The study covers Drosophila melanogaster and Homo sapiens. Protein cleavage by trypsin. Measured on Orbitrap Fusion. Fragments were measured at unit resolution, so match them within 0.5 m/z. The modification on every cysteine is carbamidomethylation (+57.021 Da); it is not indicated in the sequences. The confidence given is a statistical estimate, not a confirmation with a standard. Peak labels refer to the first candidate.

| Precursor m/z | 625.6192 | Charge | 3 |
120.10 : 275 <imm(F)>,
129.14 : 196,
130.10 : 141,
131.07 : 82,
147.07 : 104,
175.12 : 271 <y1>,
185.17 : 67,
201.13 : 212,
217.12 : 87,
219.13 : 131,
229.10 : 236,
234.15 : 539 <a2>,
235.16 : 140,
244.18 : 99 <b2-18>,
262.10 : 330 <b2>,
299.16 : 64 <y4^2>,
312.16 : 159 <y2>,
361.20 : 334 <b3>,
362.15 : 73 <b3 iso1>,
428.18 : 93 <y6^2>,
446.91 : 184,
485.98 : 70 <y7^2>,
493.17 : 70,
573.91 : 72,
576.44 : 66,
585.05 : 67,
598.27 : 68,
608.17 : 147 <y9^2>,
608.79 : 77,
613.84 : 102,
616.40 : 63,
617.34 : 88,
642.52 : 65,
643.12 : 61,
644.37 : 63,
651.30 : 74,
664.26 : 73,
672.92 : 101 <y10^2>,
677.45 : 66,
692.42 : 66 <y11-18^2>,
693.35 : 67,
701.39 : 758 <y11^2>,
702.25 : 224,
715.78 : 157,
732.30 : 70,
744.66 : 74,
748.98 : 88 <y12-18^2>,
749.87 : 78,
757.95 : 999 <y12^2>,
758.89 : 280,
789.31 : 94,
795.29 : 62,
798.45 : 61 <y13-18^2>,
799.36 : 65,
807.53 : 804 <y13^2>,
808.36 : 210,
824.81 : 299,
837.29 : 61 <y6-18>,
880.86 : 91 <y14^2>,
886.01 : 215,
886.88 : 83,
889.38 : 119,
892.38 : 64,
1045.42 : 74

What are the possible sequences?
NFVIGENMDEEREHR
Confidence: 0.99
Close rivals: -

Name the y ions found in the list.
y1, y2, y4, y6, y7, y9, y10, y11, y12, y13 and y14.

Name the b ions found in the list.
b2 and b3.

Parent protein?
LD23187p (Dmel\CG6686, Q95TU2, Drosophila melanogaster), residues 538 to 552; number of other genes with the same peptide: 1.

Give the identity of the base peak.
The peak at m/z 757.95 is y12^2: the last 12 residues (IGENMDEEREHR), charge 2+.